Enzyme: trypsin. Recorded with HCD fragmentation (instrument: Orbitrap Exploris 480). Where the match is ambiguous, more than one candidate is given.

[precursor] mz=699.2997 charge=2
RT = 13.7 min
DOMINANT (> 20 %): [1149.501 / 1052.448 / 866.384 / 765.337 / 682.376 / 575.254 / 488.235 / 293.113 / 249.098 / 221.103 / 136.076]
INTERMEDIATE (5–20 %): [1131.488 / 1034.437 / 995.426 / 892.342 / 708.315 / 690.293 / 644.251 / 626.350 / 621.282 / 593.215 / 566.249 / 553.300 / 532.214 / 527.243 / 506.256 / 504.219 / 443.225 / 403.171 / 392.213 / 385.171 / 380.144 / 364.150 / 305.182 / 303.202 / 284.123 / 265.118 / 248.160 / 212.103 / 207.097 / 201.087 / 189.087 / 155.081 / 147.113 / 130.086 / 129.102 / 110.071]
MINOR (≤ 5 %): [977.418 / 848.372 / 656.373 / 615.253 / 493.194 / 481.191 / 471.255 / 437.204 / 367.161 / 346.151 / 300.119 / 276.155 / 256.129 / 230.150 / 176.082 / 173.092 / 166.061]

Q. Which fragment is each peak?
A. y1 +K = 147.113, y2 +T = 248.160, y3 +G = 305.182, y4 +S = 392.213, y5 +N = 506.256, y6 +D = 621.282, y7 +S = 708.315, y8 +G = 765.337, y9 +T = 866.384, y10 +E = 995.426, y11 +G = 1052.448, y12 +P = 1149.501, y12(2+) = 575.254, b2 +[Gln->pyro-Glu]-QH = 249.098, b3 +P = 346.151, b4 +G = 403.171, b5 +E = 532.214, b9 = 892.342, y1-H2O = 129.102, y1-NH3 = 130.086, y2-H2O = 230.150, y9-H2O = 848.372, y10-H2O = 977.418, y11-H2O = 1034.437, y12-H2O = 1131.488, y12-H2O(2+) = 566.249, b6-H2O = 615.253, a2 = 221.103, a5 = 504.219, int. PG = 155.081, int. PGE = 284.123, int. PGET = 385.171, imm H = 110.071

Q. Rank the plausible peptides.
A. [Gln->pyro-Glu]-QHPGETGSDNSGTK
Probability correct: 99%
Alternative assignments: nothing close

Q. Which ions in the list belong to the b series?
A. b2, b3, b4, b5 and b9.

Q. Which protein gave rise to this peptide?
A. Trans-golgi network protein 2 (F6RJ01), residues 130 to 143 (not unique: other genes encoding it, 1).

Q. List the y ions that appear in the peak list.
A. y1, y2, y3, y4, y5, y6, y7, y8, y9, y10, y11 and y12.

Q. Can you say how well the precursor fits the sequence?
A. We calculate m/z 699.3000, so the error is -0.5 ppm.